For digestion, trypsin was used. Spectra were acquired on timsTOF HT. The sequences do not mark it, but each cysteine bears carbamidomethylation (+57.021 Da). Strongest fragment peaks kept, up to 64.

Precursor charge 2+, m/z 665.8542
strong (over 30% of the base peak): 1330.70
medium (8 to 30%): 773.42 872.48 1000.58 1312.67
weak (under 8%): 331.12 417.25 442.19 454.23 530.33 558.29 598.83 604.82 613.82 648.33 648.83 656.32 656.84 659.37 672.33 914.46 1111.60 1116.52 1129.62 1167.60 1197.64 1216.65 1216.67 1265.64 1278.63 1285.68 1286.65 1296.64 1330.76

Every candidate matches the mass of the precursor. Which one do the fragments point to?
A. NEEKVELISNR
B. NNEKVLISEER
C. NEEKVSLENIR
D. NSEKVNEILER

NSEKVNEILER, candidate D.

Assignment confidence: 99%
Ion assignments:
* 1330.70 = prec
* 872.48 = y7
* 773.42 = y6
* 1000.58 = y8
* 656.84 = prec-18^2+
* 1129.62 = y9
* 558.29 = b5
* 530.33 = y4
* 659.37 = y5
* 1216.65 = y10
* 417.25 = y3
* 331.12 = b3
* 1111.60 = y9-18
* 442.19 = b4-17
* 672.33 = b6
* 914.46 = b8